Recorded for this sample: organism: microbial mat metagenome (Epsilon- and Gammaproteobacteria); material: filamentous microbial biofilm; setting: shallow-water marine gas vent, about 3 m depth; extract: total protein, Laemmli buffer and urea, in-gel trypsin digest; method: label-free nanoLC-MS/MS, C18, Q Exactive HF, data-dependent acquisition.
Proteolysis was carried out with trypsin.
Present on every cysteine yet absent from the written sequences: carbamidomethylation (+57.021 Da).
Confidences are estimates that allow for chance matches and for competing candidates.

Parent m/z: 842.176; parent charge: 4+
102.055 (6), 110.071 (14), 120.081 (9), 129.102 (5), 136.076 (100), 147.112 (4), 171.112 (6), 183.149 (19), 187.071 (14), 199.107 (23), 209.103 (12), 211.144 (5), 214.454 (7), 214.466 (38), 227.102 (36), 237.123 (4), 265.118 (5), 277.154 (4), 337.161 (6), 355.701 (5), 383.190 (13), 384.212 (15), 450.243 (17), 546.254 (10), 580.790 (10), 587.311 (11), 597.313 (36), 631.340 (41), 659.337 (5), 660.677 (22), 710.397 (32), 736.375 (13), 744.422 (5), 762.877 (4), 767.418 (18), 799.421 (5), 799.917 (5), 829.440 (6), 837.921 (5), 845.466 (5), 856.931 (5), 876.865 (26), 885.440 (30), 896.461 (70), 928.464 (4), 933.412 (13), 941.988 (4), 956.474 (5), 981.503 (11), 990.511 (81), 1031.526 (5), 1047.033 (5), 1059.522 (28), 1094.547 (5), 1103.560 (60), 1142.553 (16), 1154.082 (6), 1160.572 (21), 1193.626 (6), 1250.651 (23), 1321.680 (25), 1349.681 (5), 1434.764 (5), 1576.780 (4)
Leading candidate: no reliable match
Precursor neutral mass: 3364.675 Da